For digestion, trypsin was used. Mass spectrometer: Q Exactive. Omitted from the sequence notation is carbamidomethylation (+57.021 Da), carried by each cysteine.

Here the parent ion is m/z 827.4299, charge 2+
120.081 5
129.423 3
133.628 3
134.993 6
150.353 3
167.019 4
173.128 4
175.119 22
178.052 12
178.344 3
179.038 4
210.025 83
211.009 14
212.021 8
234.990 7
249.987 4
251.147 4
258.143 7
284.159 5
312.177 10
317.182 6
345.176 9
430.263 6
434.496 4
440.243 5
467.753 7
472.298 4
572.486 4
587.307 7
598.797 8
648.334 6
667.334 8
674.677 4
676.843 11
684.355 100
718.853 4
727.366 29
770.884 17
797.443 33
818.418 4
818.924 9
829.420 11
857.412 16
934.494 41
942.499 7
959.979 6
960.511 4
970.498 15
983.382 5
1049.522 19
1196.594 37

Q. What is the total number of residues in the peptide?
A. Residue count: 14.

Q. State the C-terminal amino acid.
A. That is arginine (R).

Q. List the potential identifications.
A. ISTGVFDHLPFQHR
Estimated probability: 99%

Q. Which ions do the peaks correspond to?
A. Imm-F 120.081 | a2 173.128 | y1 175.119 | int HL 251.147 | int TGV 258.143 | b3-H2O 284.159 | y2 312.177 | int STGV 345.176 | y7^2+ 467.753 | y4 587.307 | y9^2+ 598.797 | y10^2+ 648.334 | y5-NH3 667.334 | y11^2+ 676.843 | y5 684.355 | y12-NH3^2+ 718.853 | y12^2+ 727.366 | y13^2+ 770.884 | y6 797.443 | prec-H2O^2+ 818.418 | a8 829.420 | b8 857.412 | y7 934.494 | a9 942.499 | b9 970.498 | y8 1049.522 | y9 1196.594

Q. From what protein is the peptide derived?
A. Uncharacterized protein (C4B63_21g41, A0A2V2VGP1, Trypanosoma cruzi), residues 27 to 40; the same sequence is also encoded elsewhere (other genes: 2).

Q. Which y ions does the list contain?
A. y1, y2, y4, y5, y6, y7, y8, y9, y10, y11, y12 and y13.

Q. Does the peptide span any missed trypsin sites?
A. Missed sites: 0.

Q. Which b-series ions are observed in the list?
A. b8 and b9.